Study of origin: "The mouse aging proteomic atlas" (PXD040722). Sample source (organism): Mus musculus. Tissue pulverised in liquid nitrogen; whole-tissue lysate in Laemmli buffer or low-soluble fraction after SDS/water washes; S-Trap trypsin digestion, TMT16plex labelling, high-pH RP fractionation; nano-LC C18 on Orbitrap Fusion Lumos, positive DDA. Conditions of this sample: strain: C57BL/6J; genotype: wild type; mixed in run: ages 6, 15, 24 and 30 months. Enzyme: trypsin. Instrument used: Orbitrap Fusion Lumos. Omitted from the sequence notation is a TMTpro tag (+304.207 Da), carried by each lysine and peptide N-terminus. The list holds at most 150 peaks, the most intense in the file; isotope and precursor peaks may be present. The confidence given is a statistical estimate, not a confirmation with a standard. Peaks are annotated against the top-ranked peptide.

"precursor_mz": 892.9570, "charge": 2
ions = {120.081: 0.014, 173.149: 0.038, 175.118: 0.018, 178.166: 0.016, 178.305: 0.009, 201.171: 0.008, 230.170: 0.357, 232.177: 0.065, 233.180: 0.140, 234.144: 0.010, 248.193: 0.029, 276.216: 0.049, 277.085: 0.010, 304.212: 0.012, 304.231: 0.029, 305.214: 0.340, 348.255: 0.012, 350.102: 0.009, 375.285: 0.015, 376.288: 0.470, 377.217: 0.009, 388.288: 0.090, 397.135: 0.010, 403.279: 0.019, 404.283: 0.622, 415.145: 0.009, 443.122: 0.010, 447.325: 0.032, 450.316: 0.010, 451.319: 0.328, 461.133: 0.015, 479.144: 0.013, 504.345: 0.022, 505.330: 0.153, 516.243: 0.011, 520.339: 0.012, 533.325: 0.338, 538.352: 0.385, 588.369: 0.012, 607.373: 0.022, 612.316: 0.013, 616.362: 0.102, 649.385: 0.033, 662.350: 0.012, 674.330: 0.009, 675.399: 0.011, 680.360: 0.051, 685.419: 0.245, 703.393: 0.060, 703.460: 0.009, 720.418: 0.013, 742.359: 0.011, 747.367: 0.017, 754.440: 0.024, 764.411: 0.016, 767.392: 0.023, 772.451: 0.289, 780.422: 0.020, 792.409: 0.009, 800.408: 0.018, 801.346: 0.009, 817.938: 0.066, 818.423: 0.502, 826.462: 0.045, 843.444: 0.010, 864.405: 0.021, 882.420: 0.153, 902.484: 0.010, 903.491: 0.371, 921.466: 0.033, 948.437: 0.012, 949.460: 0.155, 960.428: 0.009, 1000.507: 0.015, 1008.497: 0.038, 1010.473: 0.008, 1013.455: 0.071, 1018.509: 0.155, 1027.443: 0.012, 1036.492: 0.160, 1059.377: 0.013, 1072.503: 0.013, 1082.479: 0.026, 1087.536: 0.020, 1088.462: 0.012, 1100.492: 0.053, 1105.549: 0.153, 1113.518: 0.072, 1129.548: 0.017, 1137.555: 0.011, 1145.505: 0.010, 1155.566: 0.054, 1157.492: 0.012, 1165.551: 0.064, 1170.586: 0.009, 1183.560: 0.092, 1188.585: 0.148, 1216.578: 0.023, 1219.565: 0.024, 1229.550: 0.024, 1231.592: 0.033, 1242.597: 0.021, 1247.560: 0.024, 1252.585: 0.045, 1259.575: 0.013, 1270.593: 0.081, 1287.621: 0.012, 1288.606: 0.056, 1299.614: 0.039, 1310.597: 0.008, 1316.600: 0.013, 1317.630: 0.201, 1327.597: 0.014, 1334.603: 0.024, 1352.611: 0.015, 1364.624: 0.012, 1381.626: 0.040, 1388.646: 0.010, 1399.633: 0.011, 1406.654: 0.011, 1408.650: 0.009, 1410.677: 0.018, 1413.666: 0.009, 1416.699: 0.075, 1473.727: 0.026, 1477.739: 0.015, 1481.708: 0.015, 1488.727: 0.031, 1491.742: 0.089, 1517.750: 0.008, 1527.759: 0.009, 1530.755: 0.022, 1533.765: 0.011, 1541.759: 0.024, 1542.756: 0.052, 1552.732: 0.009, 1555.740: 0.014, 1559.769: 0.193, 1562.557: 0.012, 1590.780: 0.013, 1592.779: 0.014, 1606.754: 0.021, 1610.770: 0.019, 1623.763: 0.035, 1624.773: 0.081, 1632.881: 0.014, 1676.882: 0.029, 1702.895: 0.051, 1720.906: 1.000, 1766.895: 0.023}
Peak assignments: 451.319 (y1) | 538.352 (y2) | 685.419 (y3) | 772.451 (y4) | 903.491 (y5) | 1018.509 (y6) | 1105.549 (y7) | 1252.585 (y8) | 1381.626 (y9) | 404.283 (b1) | 533.325 (b2) | 680.360 (b3) | 767.392 (b4) | 882.420 (b5) | 1013.455 (b6) | 1100.492 (b7) | 1247.560 (b8) | 1334.603 (b9) | 520.339 (y2-H2O) | 754.440 (y4-H2O) | 1000.507 (y6-H2O) | 1087.536 (y7-H2O) | 1188.585 (y8-CH4SO) | 1317.630 (y9-CH4SO) | 616.362 (b3-CH4SO) | 662.350 (b3-H2O) | 703.393 (b4-CH4SO) | 818.423 (b5-CH4SO) | 864.405 (b5-H2O) | 949.460 (b6-CH4SO) | 1036.492 (b7-CH4SO) | 1082.479 (b7-H2O) | 1183.560 (b8-CH4SO) | 1229.550 (b8-H2O) | 1270.593 (b9-CH4SO) | 376.288 (a1) | 505.330 (a2) | 1072.503 (a7) | 1219.565 (a8) | 277.085 (internal EM(+15.99)) | 350.102 (internal M(+15.99)SD) | 479.144 (internal EM(+15.99)SD) | 120.081 (Imm-F) | 305.214 (cleaved tag)
Putative peptide: VEM(+15.99)SDMSFSK
Confidence: 99%
Formula: C64[13C]14H127N13[15N]4O25S2
Calculated mass: 1783.8982 Da
Matched intensity: 60%
Bonds covered: 9 of 9
Source protein: Beta-2-microglobulin (B2m, P01887)
Protein positions: 69-78
Taxon: Mus musculus
Precursor neutral mass: 1783.899 Da
Order not fixed by the main ion series: none